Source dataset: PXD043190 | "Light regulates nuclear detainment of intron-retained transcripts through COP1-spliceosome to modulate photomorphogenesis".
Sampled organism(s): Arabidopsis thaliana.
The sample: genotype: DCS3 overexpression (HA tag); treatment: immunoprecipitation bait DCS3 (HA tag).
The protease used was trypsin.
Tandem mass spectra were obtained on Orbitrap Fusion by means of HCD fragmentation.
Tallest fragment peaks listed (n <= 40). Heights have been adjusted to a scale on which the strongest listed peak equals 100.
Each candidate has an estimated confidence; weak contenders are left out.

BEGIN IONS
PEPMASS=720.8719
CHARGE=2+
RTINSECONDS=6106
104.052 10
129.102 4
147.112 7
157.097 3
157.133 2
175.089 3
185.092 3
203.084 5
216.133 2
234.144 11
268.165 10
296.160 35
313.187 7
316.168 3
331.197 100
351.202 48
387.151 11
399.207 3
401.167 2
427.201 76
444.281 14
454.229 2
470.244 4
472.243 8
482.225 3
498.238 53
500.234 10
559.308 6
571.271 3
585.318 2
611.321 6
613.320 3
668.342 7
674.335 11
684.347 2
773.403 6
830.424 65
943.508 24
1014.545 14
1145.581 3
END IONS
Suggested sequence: [-17.0265]-QAIMAIGVDDIPSK (confidence 99%)
Monoisotopic mass: 1439.7330 Da; Precursor error: -2.6 ppm; Explained intensity: 85%; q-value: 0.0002
Ions assigned:
147.112 → y1
234.144 → y2
331.197 → y3
444.281 → y4
559.308 → y5
674.335 → y6
773.403 → y7
830.424 → y8
943.508 → y9
1014.545 → y10
1145.581 → y11
296.160 → b3
427.201 → b4
498.238 → b5
611.321 → b6
668.342 → b7
129.102 → y1-H2O
216.133 → y2-H2O
313.187 → y3-H2O
268.165 → a3
399.207 → a4
470.244 → a5
157.097 → int. GV
175.089 → int. MA-CO
185.092 → int. PS
203.084 → int. MA
316.168 → int. AIM
387.151 → int. GVDD
104.052 → imm(M)